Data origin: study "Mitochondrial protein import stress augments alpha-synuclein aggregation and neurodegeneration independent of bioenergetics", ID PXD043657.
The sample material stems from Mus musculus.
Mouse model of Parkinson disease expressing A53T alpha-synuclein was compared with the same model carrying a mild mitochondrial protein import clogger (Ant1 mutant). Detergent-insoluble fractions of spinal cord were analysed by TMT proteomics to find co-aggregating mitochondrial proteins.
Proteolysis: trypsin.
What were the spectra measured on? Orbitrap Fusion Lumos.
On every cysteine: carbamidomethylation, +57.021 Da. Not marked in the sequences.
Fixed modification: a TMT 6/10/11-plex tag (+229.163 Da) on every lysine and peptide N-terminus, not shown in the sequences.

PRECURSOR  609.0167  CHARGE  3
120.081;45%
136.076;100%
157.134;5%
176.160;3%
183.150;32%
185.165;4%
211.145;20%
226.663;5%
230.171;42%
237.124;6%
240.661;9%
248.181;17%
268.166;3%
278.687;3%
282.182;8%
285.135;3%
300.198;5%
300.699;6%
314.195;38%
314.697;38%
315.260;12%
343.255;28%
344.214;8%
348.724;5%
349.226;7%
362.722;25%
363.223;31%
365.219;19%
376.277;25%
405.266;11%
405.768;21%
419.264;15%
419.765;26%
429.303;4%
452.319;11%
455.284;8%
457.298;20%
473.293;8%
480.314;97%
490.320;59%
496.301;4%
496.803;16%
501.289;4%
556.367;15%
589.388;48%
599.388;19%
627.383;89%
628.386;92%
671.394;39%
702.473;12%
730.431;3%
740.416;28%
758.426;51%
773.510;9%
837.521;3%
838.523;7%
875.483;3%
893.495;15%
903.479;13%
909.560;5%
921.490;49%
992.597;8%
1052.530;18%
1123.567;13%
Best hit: NLVDSYMAIVNK (prob. 0.99)
Modifications: only the fixed ones; Formula: C76[13C]8H139N17[15N]2O23S; Precursor mass error: +3.4 ppm; Matched intensity: 41%; Backbone bonds with an ion: 11 of 11; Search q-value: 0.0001; Protein match: Dynamin-1 (Dnm1, P39053); Position in protein: 664-675; Taxon: Mus musculus; Observed mass: 1824.028 Da; Order not fixed by the main ion series: none
Fragment ions: 136.076 = imm Y | 230.171 = cleaved tag | 344.214 = b1+ | 376.277 = y1+ | 429.303 = a2+ | 457.298 = b2+ | 473.293 = y2-NH3+ | 490.320 = y2+ | 556.367 = b3+ | 589.388 = y3+ | 671.394 = b4+ | 702.473 = y4+ | 730.431 = a5+ | 740.416 = b5-H2O+ | 758.426 = b5+ | 773.510 = y5+ | 893.495 = a6+ | 903.479 = b6-H2O+ | 921.490 = b6+ | 1052.530 = b7+ | 1123.567 = b8+